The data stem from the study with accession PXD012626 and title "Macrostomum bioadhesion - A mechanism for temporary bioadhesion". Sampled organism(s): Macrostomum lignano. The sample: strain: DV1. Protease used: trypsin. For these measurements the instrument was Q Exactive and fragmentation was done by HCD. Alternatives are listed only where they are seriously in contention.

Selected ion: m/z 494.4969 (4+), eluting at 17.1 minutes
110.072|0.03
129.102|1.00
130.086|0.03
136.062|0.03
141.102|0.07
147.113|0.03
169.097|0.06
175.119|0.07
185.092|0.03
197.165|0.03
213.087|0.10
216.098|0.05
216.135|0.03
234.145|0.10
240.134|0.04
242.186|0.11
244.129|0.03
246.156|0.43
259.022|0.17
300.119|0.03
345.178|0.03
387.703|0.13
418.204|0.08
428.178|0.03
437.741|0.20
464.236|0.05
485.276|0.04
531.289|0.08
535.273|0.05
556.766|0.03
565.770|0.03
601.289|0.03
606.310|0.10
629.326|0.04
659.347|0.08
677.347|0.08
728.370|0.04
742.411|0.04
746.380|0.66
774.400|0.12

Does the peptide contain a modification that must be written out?
Nope.

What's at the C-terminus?
Lysine, symbol K.

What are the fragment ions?
147.113 → y1+ +K
234.145 → y2+ +S
464.236 → y4+ +TE
535.273 → y5+ +A
606.310 → y6+ +A
677.347 → y7+ +A
129.102 → b2++ +KK
774.400 → b7+
387.703 → b7++
565.770 → b11++
601.289 → b12++ +A
130.086 → y1-NH3+
216.135 → y2-H2O+
345.178 → y3-H2O+
556.766 → b11-H2O++
141.102 → internal AP-CO
169.097 → internal AP
185.092 → internal PD-CO
213.087 → internal PD
216.098 → internal SGA
240.134 → internal APA
244.129 → internal AAT
300.119 → internal PDS
428.178 → internal PDSGA

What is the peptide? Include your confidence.
KKTDEATPDSGAPAAATESK
Estimated confidence: very strong, 99%